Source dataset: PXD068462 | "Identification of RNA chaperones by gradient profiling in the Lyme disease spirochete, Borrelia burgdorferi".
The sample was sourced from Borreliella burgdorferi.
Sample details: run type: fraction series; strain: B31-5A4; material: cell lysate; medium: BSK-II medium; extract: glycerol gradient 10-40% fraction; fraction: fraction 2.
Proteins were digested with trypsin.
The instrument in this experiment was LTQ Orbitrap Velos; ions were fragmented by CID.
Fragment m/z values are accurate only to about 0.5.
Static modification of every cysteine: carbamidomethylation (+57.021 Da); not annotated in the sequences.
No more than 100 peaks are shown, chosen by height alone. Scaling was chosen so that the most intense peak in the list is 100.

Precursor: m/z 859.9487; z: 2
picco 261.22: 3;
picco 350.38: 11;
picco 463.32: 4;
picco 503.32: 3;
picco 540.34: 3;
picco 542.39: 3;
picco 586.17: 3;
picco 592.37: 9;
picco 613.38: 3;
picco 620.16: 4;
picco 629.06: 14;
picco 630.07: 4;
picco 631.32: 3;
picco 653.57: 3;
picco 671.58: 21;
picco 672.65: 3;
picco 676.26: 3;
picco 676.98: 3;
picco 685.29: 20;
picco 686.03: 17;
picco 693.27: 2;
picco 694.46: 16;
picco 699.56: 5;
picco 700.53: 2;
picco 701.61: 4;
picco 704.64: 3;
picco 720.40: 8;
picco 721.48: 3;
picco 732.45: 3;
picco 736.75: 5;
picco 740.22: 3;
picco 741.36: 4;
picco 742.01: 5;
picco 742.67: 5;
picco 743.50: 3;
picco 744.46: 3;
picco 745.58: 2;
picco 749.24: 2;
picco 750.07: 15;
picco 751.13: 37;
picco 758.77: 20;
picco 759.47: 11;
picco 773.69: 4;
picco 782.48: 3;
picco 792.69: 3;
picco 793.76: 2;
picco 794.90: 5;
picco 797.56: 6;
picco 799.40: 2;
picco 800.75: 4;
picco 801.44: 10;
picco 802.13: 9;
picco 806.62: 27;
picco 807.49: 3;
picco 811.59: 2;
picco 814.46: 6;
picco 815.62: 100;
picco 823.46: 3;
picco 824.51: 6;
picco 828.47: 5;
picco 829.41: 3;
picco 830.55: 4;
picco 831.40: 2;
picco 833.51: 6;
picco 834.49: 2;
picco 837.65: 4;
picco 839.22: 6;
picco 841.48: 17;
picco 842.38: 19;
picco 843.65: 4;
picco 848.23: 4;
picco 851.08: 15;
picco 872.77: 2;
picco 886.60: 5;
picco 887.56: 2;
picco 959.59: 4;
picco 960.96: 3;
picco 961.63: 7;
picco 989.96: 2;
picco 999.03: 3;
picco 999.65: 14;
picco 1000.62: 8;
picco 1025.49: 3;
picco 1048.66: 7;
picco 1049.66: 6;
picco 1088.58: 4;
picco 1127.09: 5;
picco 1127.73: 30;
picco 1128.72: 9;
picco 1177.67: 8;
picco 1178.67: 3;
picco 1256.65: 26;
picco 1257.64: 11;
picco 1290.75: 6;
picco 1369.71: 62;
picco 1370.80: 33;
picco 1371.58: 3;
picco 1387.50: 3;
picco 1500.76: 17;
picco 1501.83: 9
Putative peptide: IDSILESKIQEIMEA, probability 99%
Chemical formula: C74H127N17O27S | Monoisotopic mass: 1717.8808 Da | Mass error: +1.2 ppm | Share of listed intensity explained: 56% | Cleavages seen: 11 of 14 | Measured neutral mass: 1717.883 Da | Residues the ladder does not order: I1-I4
What each peak is:
m/z 815.62: b14++
m/z 1369.71: b12+
m/z 751.13: b13++
m/z 1370.80: b12+ M+1
m/z 1127.73: b10+
m/z 1256.65: b11+
m/z 671.58: b6+
m/z 1500.76: b13+
m/z 851.08: parent-H2O++
m/z 629.06: b11++
m/z 999.65: b9+
m/z 1257.64: b11+ M+1
m/z 350.38: y3+
m/z 1128.72: b10+ M+1
m/z 1501.83: b13+ M+1
m/z 592.37: y5+
m/z 1000.62: b9+ M+1
m/z 720.40: y6+
m/z 1177.67: y10+
m/z 1048.66: y9+
m/z 961.63: y8+
m/z 833.51: y7+
m/z 1290.75: y11+
m/z 886.60: b8+
m/z 463.32: y4+
m/z 672.65: b6+ M+1
m/z 1178.67: y10+ M+1
m/z 542.39: b5+
m/z 653.57: b6-H2O+
m/z 721.48: y6+ M+1
m/z 887.56: b8+ M+1
m/z 834.49: y7+ M+1